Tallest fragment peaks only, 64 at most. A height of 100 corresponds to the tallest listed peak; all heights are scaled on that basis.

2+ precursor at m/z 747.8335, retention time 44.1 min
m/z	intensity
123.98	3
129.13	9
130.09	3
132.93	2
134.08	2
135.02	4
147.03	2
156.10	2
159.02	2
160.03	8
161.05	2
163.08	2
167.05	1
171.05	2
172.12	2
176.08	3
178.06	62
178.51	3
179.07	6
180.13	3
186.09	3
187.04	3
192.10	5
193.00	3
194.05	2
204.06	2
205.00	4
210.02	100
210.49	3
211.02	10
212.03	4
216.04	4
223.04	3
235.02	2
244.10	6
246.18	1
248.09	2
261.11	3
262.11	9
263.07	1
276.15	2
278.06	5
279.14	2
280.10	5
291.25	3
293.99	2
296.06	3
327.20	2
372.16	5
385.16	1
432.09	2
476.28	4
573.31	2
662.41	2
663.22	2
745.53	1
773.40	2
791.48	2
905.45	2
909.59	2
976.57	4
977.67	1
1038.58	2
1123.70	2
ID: [+57.0215]-ADQFANEWGQSGK
P(correct): 0.25
Alternative assignments: AD[+57.0215]QFANEWGQSGK (prob. 0.10); anything else (prob. 0.65)
Precursor neutral mass: 1493.652 Da
Assigned peaks, taking the likeliest candidate: b(1) = 129.13; y(1) = 147.03; y(2)-H2O = 186.09; y(2) = 204.06; a(2) = 216.04; b(2) = 244.10; y(3) = 291.25; b(3) = 372.16; y(5) = 476.28; b(5)-NH3 = 573.31; y(6) = 662.41; y(8) = 905.45; y(9) = 976.57; y(9) isotope = 977.67; y(10) = 1123.70

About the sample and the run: Protein cleavage by trypsin. Fragmentation method: HCD. Expect fragment mass errors of up to 0.5 m/z.